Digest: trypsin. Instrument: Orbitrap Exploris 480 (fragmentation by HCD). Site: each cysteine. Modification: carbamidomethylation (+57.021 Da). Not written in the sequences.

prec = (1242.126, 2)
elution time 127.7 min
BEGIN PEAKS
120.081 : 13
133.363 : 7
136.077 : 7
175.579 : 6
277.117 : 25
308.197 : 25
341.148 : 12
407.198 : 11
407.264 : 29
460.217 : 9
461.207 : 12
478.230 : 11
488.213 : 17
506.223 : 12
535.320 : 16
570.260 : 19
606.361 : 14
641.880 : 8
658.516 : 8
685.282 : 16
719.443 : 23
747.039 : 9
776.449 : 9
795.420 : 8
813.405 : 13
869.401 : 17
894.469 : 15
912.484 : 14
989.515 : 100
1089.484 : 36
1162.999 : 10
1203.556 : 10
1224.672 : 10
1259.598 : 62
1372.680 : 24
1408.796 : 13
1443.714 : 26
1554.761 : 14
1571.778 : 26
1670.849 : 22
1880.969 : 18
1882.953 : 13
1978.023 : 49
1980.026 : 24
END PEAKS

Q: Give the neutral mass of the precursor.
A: It is 2482.237 Da, since (m/z − 1.00728) × 2 gives that value.

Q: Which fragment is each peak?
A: 407.198 [y3 +MEK], 570.260 [y4 +Y], 685.282 [y5 +D], 869.401 [y7 +AL], 1089.484 [y9 +GY], 1259.598 [y11 +GL], 1372.680 [y12 +I], 1443.714 [y13 +A], 1571.778 [y14 +Q], 1670.849 [y15 +V], 1880.969 [y17 +PI], 1978.023 [y18 +P], 989.515 [y18(2+)], 277.117 [b2 +FE], 506.223 [b5 +AGT], 813.405 [b8 +PPI], 912.484 [b9 +V], 1224.672 [b12 +QAI], 1554.761 [y14-NH3], 488.213 [b5-H2O], 894.469 [b9-H2O], 478.230 [a5], 308.197 [internal PPI], 407.264 [internal PPIV], 535.320 [internal PPIVQ], 606.361 [internal PPIVQA], 120.081 [imm. F], 136.077 [imm. Y]

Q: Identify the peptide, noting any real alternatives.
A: FEAGTPPIVQAIGLGYALDYMEK (0.99)

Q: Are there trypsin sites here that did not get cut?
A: No missed cleavages.

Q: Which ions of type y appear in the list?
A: y3, y4, y5, y7, y9, y11, y12, y13, y14, y15, y17 and y18.